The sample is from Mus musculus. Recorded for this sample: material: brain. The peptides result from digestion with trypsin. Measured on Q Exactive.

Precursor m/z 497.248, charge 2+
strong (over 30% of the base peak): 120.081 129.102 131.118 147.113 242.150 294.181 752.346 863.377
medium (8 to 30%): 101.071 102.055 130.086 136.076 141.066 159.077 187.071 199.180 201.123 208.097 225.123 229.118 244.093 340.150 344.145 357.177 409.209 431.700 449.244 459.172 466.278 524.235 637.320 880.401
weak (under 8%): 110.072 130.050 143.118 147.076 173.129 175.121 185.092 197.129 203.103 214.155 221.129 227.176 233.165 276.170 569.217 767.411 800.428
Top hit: LQDLDDFK (prob. 99%)
Monoisotopic mass: 992.4815 Da | Intensity explained: 67% | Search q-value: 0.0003 | Protein's organism: Mus musculus | Termini: one end was not made by the enzyme | Residues the ladder does not order: none
Peak identities:
immonium Q: 101.07
immonium F: 120.08
y1-H2O: 129.10
y1-NH3: 130.09
y1: 147.11
internal DL-CO: 201.12
a2: 214.16
b2-NH3: 225.12
internal DL: 229.12
b2: 242.15
internal QD: 244.09
y2-H2O: 276.17
y2: 294.18
b3-NH3: 340.15
internal DLD: 344.15
b3: 357.18
y3: 409.21
y7-H2O 2+: 431.70
internal DLDD: 459.17
y4: 524.24
y5: 637.32
y6: 752.35
y7-NH3: 863.38
y7: 880.40